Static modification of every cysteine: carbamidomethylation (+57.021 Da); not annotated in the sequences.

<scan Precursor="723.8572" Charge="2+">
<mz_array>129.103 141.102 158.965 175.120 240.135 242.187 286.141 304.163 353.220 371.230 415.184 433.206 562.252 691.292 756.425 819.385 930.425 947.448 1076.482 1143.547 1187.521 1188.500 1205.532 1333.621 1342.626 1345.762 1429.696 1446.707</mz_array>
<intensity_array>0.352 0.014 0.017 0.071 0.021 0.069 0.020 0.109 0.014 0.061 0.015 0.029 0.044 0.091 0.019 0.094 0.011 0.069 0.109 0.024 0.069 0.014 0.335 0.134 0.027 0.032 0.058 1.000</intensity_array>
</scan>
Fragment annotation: 175.120 [y1 +R]; 304.163 [y2 +E]; 433.206 [y3 +E]; 562.252 [y4 +E]; 691.292 [y5 +E]; 819.385 [y6 +K]; 947.448 [y7 +Q]; 1076.482 [y8 +E]; 1205.532 [y9 +E]; 1333.621 [y10 +K]; 242.187 [b2 +LK]; 371.230 [b3 +E]; 756.425 [b6 +EQK]; 1143.547 [b9 +EEE]; 930.425 [y7-17]; 1187.521 [y9-18]; 1188.500 [y9-17]; 353.220 [b3-18]; 1446.707 [precursor]
Proposed peptide: LKEEQKEEEER
How sure: 99%
Could also be: none
Molecular formula: C59H99N17O25
Monoisotopic mass: 1445.6998 Da
Precursor mass error: +0.0 ppm
Protein: DDRGK domain-containing protein 1 (Ddrgk1, Q80WW9)
Location: 166-176
Taxon: Mus musculus
Measured neutral mass: 1445.700 Da

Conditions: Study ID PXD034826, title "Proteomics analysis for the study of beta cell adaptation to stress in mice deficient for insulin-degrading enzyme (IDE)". Source organism: Mus musculus. Conditions of this sample: strain: NOD; material: pancreatic islets. The proteins had been digested by trypsin. Recorded on timsTOF. Fragments with a clear isotope pattern were recalculated as singly charged ions.